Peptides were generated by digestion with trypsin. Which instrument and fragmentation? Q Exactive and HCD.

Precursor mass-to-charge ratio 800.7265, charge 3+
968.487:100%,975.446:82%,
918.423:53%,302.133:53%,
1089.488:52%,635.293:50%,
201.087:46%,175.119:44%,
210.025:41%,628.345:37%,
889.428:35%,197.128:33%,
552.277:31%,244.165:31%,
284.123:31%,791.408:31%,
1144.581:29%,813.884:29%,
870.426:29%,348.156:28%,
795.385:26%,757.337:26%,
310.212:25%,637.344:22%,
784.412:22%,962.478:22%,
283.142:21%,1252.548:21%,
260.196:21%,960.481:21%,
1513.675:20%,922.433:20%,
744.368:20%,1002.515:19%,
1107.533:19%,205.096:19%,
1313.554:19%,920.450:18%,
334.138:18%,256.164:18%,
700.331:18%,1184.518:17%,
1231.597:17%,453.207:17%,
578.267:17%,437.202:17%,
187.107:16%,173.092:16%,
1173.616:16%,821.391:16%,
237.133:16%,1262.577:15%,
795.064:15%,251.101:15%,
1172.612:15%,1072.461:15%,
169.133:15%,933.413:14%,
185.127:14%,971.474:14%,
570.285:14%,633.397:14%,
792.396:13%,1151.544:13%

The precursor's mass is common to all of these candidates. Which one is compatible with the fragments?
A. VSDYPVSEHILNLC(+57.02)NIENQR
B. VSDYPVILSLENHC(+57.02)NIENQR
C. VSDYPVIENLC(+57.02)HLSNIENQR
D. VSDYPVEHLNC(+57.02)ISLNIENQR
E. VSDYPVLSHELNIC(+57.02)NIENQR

Answer: B
Number of matched b and y ions: 7 for A, 12 for B, 7 for C, 6 for D and 8 for E.

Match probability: 99%
Assignments: y1 = 175.119 | y7 = 933.413 | y9 = 1184.518 | y10 = 1313.554 | y12 = 1513.675 | y12 2+ = 757.337 | y13 2+ = 813.884 | y14 2+ = 870.426 | y16 2+ = 968.487 | y18 2+ = 1107.533 | b2 = 187.107 | b3 = 302.133 | b3-H2O = 284.123 | int PVI = 310.212